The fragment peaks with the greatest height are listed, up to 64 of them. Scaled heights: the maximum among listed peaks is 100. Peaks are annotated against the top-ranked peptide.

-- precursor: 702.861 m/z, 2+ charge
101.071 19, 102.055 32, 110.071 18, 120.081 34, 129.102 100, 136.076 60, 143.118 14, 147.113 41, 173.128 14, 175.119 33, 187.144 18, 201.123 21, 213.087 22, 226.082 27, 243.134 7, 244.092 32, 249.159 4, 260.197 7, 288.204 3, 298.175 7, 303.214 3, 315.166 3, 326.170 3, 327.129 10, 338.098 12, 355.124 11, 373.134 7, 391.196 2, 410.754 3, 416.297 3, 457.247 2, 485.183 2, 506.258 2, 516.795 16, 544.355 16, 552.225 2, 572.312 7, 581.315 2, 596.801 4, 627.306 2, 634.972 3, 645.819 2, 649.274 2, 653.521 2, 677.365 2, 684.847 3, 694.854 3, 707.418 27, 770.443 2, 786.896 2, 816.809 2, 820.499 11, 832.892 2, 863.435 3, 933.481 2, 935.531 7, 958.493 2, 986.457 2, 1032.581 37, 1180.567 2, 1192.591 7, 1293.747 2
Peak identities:
102.055 a(1)+
136.076 Y immonium
175.119 y(1)+
213.087 int. PD
226.082 b(2)-H2O+
244.092 b(2)+
303.214 y(2)+
326.170 int. PDI
355.124 b(3)-H2O+
373.134 b(3)+
410.754 y(7)++
416.297 y(3)+
516.795 y(9)++
544.355 y(5)+
572.312 y(10)-H2O++
581.315 y(10)++
707.418 y(6)+
820.499 y(7)+
935.531 y(8)+
1032.581 y(9)+
Top candidate: ENEPDIYGAIKR 0.99
Calculated mass: 1403.7045 Da
Share of listed intensity explained: 48%
Cleavages seen: 9 of 11
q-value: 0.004
Measured neutral mass: 1403.707 Da

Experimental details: Protease for the digest: trypsin. Instrument: Q Exactive HF.